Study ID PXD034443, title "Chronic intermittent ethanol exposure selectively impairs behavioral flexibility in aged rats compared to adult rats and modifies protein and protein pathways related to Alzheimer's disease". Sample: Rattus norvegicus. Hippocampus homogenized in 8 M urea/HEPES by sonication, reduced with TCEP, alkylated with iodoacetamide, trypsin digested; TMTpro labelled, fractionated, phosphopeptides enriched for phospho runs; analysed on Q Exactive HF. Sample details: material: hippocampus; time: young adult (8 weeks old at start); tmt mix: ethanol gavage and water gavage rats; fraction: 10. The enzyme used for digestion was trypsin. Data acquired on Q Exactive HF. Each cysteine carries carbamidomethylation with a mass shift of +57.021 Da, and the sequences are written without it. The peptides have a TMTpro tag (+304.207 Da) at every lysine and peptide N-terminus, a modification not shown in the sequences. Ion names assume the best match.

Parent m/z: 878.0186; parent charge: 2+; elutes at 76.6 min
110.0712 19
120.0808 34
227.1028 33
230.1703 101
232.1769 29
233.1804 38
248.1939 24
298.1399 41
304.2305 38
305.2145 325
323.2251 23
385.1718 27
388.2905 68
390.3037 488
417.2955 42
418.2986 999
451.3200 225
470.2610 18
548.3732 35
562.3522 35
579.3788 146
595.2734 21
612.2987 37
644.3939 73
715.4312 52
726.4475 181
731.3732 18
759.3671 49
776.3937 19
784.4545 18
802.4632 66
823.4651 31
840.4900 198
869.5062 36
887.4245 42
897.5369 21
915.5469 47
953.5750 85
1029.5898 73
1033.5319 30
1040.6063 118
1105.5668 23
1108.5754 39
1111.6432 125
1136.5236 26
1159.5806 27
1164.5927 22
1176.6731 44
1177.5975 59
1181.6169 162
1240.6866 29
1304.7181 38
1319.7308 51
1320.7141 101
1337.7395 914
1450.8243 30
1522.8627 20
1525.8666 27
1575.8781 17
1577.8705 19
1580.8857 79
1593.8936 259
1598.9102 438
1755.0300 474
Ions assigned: y1 = 451.3200, y2 = 579.3788, y3 = 726.4475, y4 = 840.4900, y5 = 953.5750, y6 = 1040.6063, y7 = 1111.6432, y8 = 1240.6866, y9 = 1337.7395, b1 = 418.2986, b3 = 644.3939, b4 = 715.4312, b5 = 802.4632, b6 = 915.5469, b7 = 1029.5898, b9 = 1304.7181, y2-NH3 = 562.3522, y4-NH3 = 823.4651, y9-H2O = 1319.7308, y9-NH3 = 1320.7141, b5-H2O = 784.4545, b6-H2O = 897.5369, a1 = 390.3037, p-NH3++ = 869.5062, p = 1755.0300, internal-PE = 227.1028, internal-PEA = 298.1399, internal-PEAS = 385.1718, internal-PEASLN = 612.2987, immonium F = 120.0808, cleaved tag = 305.2145
Sequence: IPEASLNFQK - confident
Molecular formula: C68[13C]14H133N15[15N]4O22 | Theoretical neutral mass: 1754.0224 Da | Matched intensity: 73% | Bond coverage: 9 of 9 | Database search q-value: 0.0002 | Measured neutral mass: 1754.023 Da | Stretches of unproven order: none